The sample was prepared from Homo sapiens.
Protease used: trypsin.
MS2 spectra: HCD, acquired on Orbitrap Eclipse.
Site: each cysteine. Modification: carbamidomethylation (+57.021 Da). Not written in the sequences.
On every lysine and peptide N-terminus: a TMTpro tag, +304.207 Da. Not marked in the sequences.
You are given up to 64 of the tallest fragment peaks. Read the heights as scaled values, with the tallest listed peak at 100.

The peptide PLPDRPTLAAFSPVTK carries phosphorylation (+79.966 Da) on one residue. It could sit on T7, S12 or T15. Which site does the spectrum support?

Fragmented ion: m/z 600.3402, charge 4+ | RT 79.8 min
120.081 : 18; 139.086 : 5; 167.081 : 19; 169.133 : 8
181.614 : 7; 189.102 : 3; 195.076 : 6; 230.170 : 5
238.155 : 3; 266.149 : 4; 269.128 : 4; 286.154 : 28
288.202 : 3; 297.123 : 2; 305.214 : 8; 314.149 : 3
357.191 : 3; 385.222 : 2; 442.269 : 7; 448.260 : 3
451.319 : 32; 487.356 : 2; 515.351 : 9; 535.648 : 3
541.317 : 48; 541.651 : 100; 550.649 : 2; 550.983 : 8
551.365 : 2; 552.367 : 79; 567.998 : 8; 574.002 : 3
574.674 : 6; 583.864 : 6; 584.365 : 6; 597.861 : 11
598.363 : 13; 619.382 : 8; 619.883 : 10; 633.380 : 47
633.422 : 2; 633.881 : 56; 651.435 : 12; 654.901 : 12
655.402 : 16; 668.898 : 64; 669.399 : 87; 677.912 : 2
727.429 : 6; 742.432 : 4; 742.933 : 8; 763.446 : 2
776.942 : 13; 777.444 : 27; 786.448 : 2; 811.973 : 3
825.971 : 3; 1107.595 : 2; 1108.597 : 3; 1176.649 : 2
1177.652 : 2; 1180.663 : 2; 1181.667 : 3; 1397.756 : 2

Judged by y2 at 552.367 and y3 at 651.435, the fit is to S12 and not to T15. A modification at S12 accounts for b7(2+) at 541.317, b9(2+) at 633.380 and b10(2+) at 668.898, whereas one at T7 does not. S12 is the modified position, so the peptide reads PLPDRPTLAAFS[Phospho]PVTK.

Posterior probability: 99%
Fragment ions: 120.081 F immonium, 305.214 intact tag, 442.269 b5(2+), 451.319 y1, 487.356 a2, 515.351 b2, 541.317 b7(2+), 552.367 y2, 597.861 b8(2+), 598.363 b8(2+) 13C, 633.380 b9(2+), 633.422 y3-18, 633.881 b9(2+) 13C, 651.435 y3, 668.898 b10(2+), 669.399 b10(2+) 13C, 727.429 b4, 742.432 b11(2+), 776.942 b12-98(2+)